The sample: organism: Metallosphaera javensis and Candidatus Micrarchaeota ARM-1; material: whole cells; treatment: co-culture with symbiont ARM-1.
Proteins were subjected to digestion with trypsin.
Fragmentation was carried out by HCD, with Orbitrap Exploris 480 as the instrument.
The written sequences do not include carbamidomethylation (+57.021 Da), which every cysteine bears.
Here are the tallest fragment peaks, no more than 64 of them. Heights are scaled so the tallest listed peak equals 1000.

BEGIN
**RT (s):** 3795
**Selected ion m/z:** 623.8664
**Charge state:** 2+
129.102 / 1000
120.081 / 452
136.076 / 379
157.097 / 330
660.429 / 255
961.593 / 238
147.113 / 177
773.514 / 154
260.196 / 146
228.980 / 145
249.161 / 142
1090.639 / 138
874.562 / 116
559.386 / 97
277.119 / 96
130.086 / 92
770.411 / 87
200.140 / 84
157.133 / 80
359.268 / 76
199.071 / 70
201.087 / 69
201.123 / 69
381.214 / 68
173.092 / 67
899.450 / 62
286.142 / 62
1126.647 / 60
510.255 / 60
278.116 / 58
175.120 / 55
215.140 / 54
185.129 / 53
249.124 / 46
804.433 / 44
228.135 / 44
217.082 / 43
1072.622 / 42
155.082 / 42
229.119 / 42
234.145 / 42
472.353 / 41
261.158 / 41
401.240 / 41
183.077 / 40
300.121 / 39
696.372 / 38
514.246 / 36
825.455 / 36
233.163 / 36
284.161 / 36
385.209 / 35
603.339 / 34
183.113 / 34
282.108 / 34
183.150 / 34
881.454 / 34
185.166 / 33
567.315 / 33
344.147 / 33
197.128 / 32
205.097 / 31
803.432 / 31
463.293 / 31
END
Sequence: GVESTLTSLVLK (secure, 99%)
PTMs: none
Molecular formula: C55H99N13O19
Mass error: +0.2 ppm
Matched intensity: 54%
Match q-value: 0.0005
Measured neutral mass: 1245.718 Da
Order not fixed by the main ion series: G1-V2
Fragment matches: 129.102 is a2, 157.097 is b2, 660.429 is y6, 961.593 is y9, 147.113 is y1, 773.514 is y7, 260.196 is y2, 1090.639 is y10, 874.562 is y8, 559.386 is y5, 130.086 is y1-NH3, 359.268 is y3, 199.071 is internal-ES-H2O, 201.123 is internal-SL, 286.142 is b3, 215.140 is internal-TL, 217.082 is internal-ES, 1072.622 is y10-H2O, 229.119 is internal-VE, 472.353 is y4, 401.240 is internal-TSLV, 183.113 is internal-SL-H2O, 197.128 is internal-TL-H2O
Probable co-eluting peptide: EAFEFIEFSK (2+), giving 201.087 is b2, 234.145 is y2, 381.214 is y3, 510.255 is y4, 770.411 is y6, 899.450 is y7